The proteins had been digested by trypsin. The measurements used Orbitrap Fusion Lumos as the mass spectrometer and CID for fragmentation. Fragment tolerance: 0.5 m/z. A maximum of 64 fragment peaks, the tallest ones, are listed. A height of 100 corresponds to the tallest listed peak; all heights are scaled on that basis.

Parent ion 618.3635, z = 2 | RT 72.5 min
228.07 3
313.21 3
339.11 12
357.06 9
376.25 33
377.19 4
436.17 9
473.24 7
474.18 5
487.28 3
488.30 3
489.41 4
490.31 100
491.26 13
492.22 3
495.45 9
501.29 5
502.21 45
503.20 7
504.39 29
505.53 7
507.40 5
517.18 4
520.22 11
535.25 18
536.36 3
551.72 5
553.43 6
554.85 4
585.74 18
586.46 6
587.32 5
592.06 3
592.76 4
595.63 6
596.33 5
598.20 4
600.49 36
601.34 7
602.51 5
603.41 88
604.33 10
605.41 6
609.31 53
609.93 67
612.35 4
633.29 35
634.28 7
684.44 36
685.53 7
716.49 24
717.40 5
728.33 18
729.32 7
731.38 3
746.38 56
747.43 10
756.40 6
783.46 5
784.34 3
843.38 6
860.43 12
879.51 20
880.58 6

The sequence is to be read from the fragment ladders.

Precursor (2+) at m/z 618.3635: neutral mass 1234.712 Da.

y fragments, read from the C-terminus, starting with one water and one proton (19.018):
y1 376.25: +357.23 = K(+229.16)
y2 490.31: +114.06 = N
y3 603.41: +113.10 = L/I
y4 716.49: +113.08 = L/I
y5 879.51: +163.02 = Y
MH+ minus the last y ion: 356.21 = residues not identified by this step

The b series is read from the N-terminus and starts from a proton (1.007):
b(n) 357.06: +356.05 = residues not identified by this step
b(n) 520.22: +163.16 = Y
b(n) 633.29: +113.07 = L/I
b(n) 746.38: +113.09 = L/I
b(n) 860.43: +114.05 = N
How far from the last b ion to MH+ minus water? 357.28 = K(+229.16)

That gives [gap 356.05]YLLNK(+229.16); these steps do not settle the rest. Read L as L or I.

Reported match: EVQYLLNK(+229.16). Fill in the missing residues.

356.05: EVQ, 356.170 by calculation
Calculated mass 1234.712 Da; observed 1234.712 Da.

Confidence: secure, 99%
Ions assigned:
339.11	b3-18
357.06	b3
376.25	y1
377.19	y1+i
473.24	y2-17
490.31	y2
491.26	y2+i
502.21	b4-18
504.39	y6(2+)
520.22	b4
603.41	y3
604.33	y3+i
609.31	parent-18(2+)
633.29	b5
634.28	b5+i
716.49	y4
717.40	y4+i
728.33	b6-18
746.38	b6
747.43	b6+i
843.38	b7-17
860.43	b7
879.51	y5
880.58	y5+i